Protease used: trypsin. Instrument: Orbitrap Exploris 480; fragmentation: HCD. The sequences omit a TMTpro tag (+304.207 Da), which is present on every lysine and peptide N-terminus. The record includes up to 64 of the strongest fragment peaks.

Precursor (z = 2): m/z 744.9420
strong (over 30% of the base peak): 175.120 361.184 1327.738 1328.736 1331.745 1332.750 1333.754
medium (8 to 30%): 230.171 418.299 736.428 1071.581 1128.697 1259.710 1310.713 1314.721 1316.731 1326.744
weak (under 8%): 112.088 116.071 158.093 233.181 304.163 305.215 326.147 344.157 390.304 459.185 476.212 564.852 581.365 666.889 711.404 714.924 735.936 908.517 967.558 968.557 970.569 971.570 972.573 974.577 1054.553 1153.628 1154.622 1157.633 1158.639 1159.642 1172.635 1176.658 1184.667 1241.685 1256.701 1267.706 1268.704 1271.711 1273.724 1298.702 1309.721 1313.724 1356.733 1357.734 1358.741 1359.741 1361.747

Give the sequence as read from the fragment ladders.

The precursor, m/z 744.9420 with charge state 2+, has neutral mass 1487.869 Da.

Starting from water plus a proton (19.018), the y series reads from the C-terminus:
y1 175.120: +156.102 = R
y2 304.163: +129.043 = E
y3 361.184: +57.021 = G
y4 476.212: +115.028 = D
y5 908.517: +432.305 = K(+304.21)
y6 1071.581: +163.064 = Y
What remains between the final y ion and the whole peptide (MH+)? 417.30 = L/I with the terminal +304.21

Starting from a proton (1.007), the b series reads from the N-terminus:
b1 418.299: +417.292 = L/I with the terminal +304.21
b2 581.365: +163.066 = Y
b4 1128.697: +547.332 = a mass that would fit D + K(+304.21)
From the last b ion up to MH+ less water: 342.17 = a mass that would fit R + W

We match the spectrum to IYKDGER, calculated mass 1487.859 Da. The ladders do not distinguish L from I.

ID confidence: almost certain
Ions assigned:
y1	175.120
y2	304.163
y3	361.184
y4	476.212
y5	908.517
y6	1071.581
b1	418.299
b2	581.365
b4	1128.697
b4^2	564.852
y1-17	158.093
y3-17	344.157
y4-17	459.185
y6-17	1054.553
a1	390.304
precursor-18^2	735.936
precursor-17^2	736.428
internal YKD	711.404
R-17 immonium	112.088
whole tag	305.215